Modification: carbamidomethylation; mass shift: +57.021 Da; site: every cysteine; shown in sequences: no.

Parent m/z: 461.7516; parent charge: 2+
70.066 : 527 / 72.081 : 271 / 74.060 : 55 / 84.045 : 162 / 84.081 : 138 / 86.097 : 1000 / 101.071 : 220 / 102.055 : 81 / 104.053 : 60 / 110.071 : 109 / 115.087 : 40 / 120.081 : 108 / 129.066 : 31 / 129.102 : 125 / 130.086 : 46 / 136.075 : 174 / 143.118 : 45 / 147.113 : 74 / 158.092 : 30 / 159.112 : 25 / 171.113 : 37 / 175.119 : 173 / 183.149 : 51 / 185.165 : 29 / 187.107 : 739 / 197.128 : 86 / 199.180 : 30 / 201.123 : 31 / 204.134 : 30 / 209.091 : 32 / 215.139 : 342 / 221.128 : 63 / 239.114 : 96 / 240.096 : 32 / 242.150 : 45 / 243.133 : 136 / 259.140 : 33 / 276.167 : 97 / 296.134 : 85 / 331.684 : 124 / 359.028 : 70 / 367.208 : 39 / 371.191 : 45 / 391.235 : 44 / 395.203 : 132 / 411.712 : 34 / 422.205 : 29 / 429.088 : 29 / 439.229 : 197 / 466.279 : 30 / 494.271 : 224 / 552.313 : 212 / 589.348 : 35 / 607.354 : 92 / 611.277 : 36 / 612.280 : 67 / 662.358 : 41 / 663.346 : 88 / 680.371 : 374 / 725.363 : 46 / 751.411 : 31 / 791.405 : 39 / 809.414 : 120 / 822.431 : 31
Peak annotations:
imm(T) 74.060
imm(E-H2O) 84.045
imm(L/I) 86.097
imm(Q) 101.071
imm(E) 102.055
imm(Y) 136.075
y1-NH3 158.092
y1 175.119
a2 215.139
int. QL 242.150
b2 243.133
y2-NH3 259.140
y2 276.167
y5-H2O(2+) 331.684
b3 371.191
y3-NH3 422.205
y3 439.229
y4 552.313
y5-H2O 662.358
y5-NH3 663.346
y5 680.371
y6-H2O 791.405
y6 809.414
Peptide matches:
* LEQLYTR (confidence 0.99)
Formula: C41H67N11O13; Monoisotopic mass: 921.4920 Da; Precursor mass error: -3.6 ppm; Explained intensity: 50%; Measured neutral mass: 921.489 Da

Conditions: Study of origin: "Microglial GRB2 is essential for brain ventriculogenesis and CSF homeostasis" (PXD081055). The origin of the sample is Mus musculus. The peptides result from digestion with trypsin. Data were collected with HCD fragmentation on Q Exactive Plus.